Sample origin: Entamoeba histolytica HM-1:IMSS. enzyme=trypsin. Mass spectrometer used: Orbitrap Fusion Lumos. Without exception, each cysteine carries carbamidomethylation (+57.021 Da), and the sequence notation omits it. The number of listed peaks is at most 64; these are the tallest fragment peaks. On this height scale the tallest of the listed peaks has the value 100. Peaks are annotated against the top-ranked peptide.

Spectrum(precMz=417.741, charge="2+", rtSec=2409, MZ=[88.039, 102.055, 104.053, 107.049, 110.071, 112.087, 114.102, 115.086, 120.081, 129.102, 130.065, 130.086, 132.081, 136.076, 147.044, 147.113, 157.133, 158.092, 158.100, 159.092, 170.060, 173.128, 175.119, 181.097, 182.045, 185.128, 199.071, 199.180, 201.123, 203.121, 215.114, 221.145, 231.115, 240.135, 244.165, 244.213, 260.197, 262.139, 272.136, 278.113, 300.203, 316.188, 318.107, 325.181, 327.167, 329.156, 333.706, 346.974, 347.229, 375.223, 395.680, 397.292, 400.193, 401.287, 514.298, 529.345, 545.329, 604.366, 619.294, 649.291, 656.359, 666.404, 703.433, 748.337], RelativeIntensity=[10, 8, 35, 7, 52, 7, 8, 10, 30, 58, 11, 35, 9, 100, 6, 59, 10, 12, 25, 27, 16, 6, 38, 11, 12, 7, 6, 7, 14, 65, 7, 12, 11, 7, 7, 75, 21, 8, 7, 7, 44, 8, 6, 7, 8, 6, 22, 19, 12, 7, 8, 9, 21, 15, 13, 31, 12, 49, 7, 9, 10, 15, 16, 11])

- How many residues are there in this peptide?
  It contains 8 residues.

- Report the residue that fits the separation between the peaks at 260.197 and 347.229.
  The distance between the peaks is 87.032, which fits the residue mass of serine (S), 87.032.

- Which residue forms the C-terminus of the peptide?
  Lysine [K].

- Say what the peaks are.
  * 104.053 = imm(M)
* 129.102 = y1-18
* 130.086 = y1-17
* 147.113 = y1
* 203.121 = a2
* 231.115 = b2
* 260.197 = y2
* 347.229 = y3
* 604.366 = y6
* 703.433 = y7

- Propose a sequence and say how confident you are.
  1) MVGTVSIK | very high

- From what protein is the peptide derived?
  WD domain containing protein (EHI_103410, A0A8U0WQ03), residues 362 to 369.

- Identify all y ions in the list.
  y1, y2, y3, y6 and y7.

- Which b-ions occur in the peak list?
  b2.